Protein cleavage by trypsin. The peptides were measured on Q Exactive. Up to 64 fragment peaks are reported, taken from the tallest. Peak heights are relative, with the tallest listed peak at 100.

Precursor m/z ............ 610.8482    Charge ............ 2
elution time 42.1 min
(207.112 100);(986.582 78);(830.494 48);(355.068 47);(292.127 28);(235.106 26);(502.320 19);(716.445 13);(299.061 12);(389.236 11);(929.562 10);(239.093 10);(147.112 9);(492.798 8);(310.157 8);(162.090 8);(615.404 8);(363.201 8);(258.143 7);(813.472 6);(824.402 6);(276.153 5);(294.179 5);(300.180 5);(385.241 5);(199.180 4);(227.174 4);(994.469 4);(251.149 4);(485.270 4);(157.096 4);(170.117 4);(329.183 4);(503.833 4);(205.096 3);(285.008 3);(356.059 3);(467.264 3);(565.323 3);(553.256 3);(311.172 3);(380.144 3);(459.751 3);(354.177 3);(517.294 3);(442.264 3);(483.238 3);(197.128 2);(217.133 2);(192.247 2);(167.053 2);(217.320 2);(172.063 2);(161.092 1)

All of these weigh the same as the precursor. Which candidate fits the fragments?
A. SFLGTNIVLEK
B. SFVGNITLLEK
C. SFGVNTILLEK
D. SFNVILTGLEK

SFGVNTILLEK, candidate C.

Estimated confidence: firm
Peaks accounted for:
| m/z | ion |
|---|---|
| 207.112 | a2 |
| 986.582 | y9 |
| 830.494 | y7 |
| 292.127 | b3 |
| 235.106 | b2 |
| 502.320 | y4 |
| 716.445 | y6 |
| 389.236 | y3 |
| 929.562 | y8 |
| 147.112 | y1 |
| 615.404 | y5 |
| 258.143 | y2-H2O |
| 813.472 | y7-NH3 |
| 276.153 | y2 |
| 199.180 | int(IL-CO) |
| 227.174 | int(IL) |
| 157.096 | int(GV) |
| 329.183 | int(NTI) |
| 205.096 | int(FG) |
| 311.172 | int(NTI-H2O) |
| 442.264 | int(NTIL) |